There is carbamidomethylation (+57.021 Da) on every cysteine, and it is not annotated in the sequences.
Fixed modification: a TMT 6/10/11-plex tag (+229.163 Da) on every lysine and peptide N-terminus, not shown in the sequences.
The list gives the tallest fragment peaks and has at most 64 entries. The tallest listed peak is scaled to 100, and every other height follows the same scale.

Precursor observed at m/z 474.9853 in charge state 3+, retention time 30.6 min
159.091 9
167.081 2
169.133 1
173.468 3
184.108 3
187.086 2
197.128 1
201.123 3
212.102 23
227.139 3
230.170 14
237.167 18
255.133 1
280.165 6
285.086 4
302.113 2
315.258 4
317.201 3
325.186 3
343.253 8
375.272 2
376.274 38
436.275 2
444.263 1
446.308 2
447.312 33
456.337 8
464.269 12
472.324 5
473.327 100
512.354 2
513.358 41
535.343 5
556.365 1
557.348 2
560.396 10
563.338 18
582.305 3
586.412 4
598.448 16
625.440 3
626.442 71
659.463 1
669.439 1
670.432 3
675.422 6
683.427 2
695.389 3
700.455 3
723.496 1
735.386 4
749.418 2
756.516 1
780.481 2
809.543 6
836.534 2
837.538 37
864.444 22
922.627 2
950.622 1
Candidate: ILGLPNLPK
ID confidence: confident, 99%
PTMs: only the fixed ones
Monoisotopic mass: 1421.9376 Da
Error: -2.5 ppm
Matched intensity: 68%
Cleavages seen: 8 of 8
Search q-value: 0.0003
Protein match: Mitochondrial import inner membrane translocase subunit TIM54 (CTHT_0034980, G0S6N2)
Organism: Chaetomium thermophilum
Residues the ladder does not order: none
Fragment assignments:
m/z 184.108: internal PN-CO
m/z 212.102: internal PN
m/z 230.170: whole tag
m/z 237.167: y(2)^2
m/z 315.258: a(1)
m/z 325.186: internal LPN
m/z 343.253: b(1)
m/z 376.274: y(1)
m/z 456.337: b(2)
m/z 473.327: y(2)
m/z 513.358: b(3)
m/z 586.412: y(3)
m/z 598.448: a(4)
m/z 626.442: b(4)
m/z 683.427: y(4)-NH3
m/z 700.455: y(4)
m/z 723.496: b(5)
m/z 780.481: y(5)-NH3
m/z 809.543: a(6)
m/z 837.538: b(6)
m/z 922.627: a(7)
m/z 950.622: b(7)
Probable second peptide in the scan: SFVWDIAK [z=3] - y(2) 447.312, b(2) 464.269, y(3) 560.396, b(3) 563.338, y(4) 675.422, b(4) 749.418, b(5) 864.444

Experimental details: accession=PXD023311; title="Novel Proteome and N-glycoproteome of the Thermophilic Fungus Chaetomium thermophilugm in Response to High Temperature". Sample species: Thermochaetoides thermophila. Conditions of this sample: strain: CGMCC 3.17990; material: mycelium; medium: CCM medium; time: 3 days growth; temperature: 30, 50 and 55 °C mixed in one TMT set; fraction: 18. Cleaved with trypsin. Tandem mass spectra were obtained on Q Exactive Plus by means of HCD fragmentation.